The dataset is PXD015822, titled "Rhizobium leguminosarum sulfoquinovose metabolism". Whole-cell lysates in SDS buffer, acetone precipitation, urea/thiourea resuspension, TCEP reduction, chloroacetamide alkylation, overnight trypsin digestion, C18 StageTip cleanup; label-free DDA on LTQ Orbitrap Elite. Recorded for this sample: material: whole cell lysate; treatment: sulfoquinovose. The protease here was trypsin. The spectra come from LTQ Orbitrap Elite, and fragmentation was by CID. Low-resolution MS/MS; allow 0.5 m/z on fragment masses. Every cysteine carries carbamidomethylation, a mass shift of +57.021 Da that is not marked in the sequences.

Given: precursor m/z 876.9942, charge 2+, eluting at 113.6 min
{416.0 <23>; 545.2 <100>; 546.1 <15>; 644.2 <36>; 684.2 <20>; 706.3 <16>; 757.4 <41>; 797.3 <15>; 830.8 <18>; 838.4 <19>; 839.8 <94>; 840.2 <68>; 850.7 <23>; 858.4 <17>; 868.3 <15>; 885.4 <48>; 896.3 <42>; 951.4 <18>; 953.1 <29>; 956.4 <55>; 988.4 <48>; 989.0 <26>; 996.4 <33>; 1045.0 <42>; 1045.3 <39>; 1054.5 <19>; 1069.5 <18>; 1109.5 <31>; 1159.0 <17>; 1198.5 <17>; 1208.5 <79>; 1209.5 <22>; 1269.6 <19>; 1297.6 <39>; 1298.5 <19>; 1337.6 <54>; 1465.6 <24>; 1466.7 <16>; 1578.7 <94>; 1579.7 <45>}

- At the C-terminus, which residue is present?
  Arginine, i.e. R.

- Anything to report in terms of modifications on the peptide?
  No, nothing to report.

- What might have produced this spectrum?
  LAIDAAELAQLVEQIR
Confidence: 0.99

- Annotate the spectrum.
  416.0 (y3 +QIR), 545.2 (y4 +E), 644.2 (y5 +V), 757.4 (y6 +L), 885.4 (y7 +Q), 956.4 (y8 +A), 1069.5 (y9 +L), 1198.5 (y10 +E), 1269.6 (y11 +A), 684.2 (b7), 797.3 (b8 +L), 996.4 (b10 +AQ), 1109.5 (b11 +L), 1208.5 (b12 +V), 1337.6 (b13 +E), 1465.6 (b14 +Q), 1578.7 (b15 +I), 546.1 (y4 isotope), 1209.5 (b12 isotope), 1466.7 (b14 isotope), 1579.7 (b15 isotope)

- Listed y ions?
  y3, y4, y5, y6, y7, y8, y9, y10 and y11.